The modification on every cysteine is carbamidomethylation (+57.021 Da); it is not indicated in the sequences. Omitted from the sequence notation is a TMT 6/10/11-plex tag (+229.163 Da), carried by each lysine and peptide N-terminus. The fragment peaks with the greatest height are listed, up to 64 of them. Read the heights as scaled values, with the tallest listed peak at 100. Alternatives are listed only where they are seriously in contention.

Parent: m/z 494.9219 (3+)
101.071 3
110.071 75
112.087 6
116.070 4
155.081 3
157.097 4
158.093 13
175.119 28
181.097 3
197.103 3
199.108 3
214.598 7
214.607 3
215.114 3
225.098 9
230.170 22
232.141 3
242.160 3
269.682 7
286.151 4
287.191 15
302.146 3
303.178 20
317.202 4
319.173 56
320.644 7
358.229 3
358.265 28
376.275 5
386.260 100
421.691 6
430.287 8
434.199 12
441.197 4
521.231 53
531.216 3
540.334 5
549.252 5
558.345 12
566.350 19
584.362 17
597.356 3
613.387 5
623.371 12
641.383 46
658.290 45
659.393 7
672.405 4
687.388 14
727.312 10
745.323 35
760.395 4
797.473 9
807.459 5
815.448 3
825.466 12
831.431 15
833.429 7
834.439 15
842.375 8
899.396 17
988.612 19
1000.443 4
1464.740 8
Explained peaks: 175.119 y1+, 232.141 y2+, 319.173 y3+, 434.199 y4+, 521.231 y5+, 658.290 y6+, 745.323 y7+, 842.375 y8+, 421.691 y8++, 899.396 y9+, 1000.443 y10+, 549.252 y11++, 287.191 b1+, 386.260 b2+, 584.362 b4+, 641.383 b5+, 825.466 b7+, 158.093 y1-NH3+, 215.114 y2-NH3+, 302.146 y3-NH3+, 320.644 y6-H2O++, 727.312 y7-H2O+, 441.197 y9-H2O++, 566.350 b4-H2O+, 623.371 b5-H2O+, 807.459 b7-H2O+, 358.265 a2+, 613.387 a5+, 797.473 a7+, 155.081 internal GP, 181.097 internal PT-H2O, 197.103 internal SH-CO, 199.108 internal PT, 225.098 internal SH, 110.071 imm H, 112.087 imm R-NH3, 230.170 tag ion
Match: GVPTGPSHSDSGR
ID confidence: 99%
Chemical formula: C58[13C]4H100N19[15N]O22
Theoretical neutral mass: 1481.7426 Da
Precursor error: +0.9 ppm
Matched intensity: 79%
Bonds covered: 12 of 12
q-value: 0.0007
Neutral mass: 1481.744 Da

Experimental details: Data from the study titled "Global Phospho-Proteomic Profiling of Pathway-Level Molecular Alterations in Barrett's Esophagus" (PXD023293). Sample species: Homo sapiens. Recorded for this sample: material: esophageal biopsy; multiplexed: Barrett's esophagus, paired adjacent normal and non-Barrett's control biopsies. The proteins had been digested by trypsin. Spectra from Q Exactive HF-X. Fragment peaks have been charge-reduced to 1+ wherever their charge could be determined.